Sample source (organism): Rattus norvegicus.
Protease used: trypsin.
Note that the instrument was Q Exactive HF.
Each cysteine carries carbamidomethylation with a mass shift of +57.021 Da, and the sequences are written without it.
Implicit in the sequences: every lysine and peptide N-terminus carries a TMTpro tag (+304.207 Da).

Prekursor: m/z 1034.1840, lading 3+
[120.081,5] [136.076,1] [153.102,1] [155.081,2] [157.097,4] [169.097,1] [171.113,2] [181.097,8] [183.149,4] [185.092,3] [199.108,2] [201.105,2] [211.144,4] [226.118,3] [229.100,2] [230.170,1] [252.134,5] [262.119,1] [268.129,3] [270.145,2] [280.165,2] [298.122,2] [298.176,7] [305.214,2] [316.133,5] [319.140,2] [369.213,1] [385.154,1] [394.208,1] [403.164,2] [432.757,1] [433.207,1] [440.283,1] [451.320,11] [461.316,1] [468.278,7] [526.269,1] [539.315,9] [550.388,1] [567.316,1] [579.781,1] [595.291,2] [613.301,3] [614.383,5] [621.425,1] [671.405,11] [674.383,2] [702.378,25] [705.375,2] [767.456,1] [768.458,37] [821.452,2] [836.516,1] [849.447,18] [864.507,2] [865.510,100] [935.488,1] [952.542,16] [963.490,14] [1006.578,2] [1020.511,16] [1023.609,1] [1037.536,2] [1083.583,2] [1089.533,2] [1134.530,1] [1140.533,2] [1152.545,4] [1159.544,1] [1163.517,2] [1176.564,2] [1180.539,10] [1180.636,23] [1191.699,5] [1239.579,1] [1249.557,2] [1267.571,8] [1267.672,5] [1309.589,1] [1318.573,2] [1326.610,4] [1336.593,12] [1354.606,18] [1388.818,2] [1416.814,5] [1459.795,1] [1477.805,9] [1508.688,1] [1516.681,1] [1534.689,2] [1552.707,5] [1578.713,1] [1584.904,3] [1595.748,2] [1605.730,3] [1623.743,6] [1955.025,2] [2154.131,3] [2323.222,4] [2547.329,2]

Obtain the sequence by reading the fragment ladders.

Precursor record: m/z 1034.1840 | charge 3+ | neutral mass 3099.530 Da.

y ions read from the C-terminal end; the starting point is water plus a proton (19.018):
y1 451.320: +432.302 = K(+304.21)
y2 614.383: +163.063 = Y
y3 671.405: +57.022 = G
y4 768.458: +97.053 = P
y5 865.510: +97.052 = P
y6 952.542: +87.032 = S
y7 1083.583: +131.041 = M
y8 1180.636: +97.053 = P
y9 1267.672: +87.036 = S
y11 1477.805: +210.133 = a gap that fits L/I + P (order open)
Final y -> MH+: 1622.73 = a stretch that the mass alone does not identify

With a proton (1.007) as the starting point, the b ladder from the N-terminus reads:
b1 468.278: +467.271 = Y with the terminal +304.21
b2 539.315: +71.037 = A
b3 702.378: +163.063 = Y
b4 849.447: +147.069 = F
b5 963.490: +114.043 = N
b6 1020.511: +57.021 = G
b7 1180.539: +160.028 = C(+57.02)
b8 1267.571: +87.032 = S
b9 1354.606: +87.035 = S
b11 1552.707: +198.101 = a gap that fits P + T (order open)
b12 1623.743: +71.036 = A

Reading, N- to C-terminus: YAYFNGCSS[198.101]A[210.133]SPMSPPGYK (unresolved stretches are given as masses).

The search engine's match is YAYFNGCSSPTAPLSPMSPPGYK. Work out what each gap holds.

- PT: calculated 198.100, observed 198.101
- PL: calculated 210.137, observed 210.133
The whole peptide comes to 3099.533 Da, against 3099.530 measured.

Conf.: 99%
Fragment assignments: 451.320: y1, 614.383: y2, 671.405: y3, 768.458: y4, 865.510: y5, 952.542: y6, 1083.583: y7, 1180.636: y8, 1267.672: y9, 1477.805: y11, 468.278: b1, 539.315: b2, 702.378: b3, 849.447: b4, 963.490: b5, 1020.511: b6, 1180.539: b7, 1267.571: b8, 1354.606: b9, 1552.707: b11, 1623.743: b12, 1459.795: y11-H2O, 1163.517: b7-NH3, 1249.557: b8-H2O, 1336.593: b9-H2O, 1534.689: b11-H2O, 1605.730: b12-H2O, 440.283: a1, 674.383: a3, 821.452: a4, 1152.545: a7, 1239.579: a8, 1326.610: a9, 1595.748: a12, 155.081: int(PG), 157.097: int(SP-CO), 169.097: int(AP), 171.113: int(PT-CO), 181.097: int(PT-H2O), 183.149: int(PL-CO), 185.092: int(SP), 199.108: int(PT), 201.105: int(PM-CO), 211.144: int(PL), 229.100: int(PM), 252.134: int(PPG), 262.119: int(FN), 270.145: int(PTA), 280.165: int(PLS-H2O), 298.122: int(SPM-H2O), 298.176: int(PLS), 316.133: int(SPM), 319.140: int(FNG), 369.213: int(APLS), 403.164: int(SPMS), 526.269: int(PLSPM), 567.316: int(PTAPLS), 613.301: int(PLSPMS), 120.081: Imm-F, 136.076: Imm-Y, 305.214: tag ion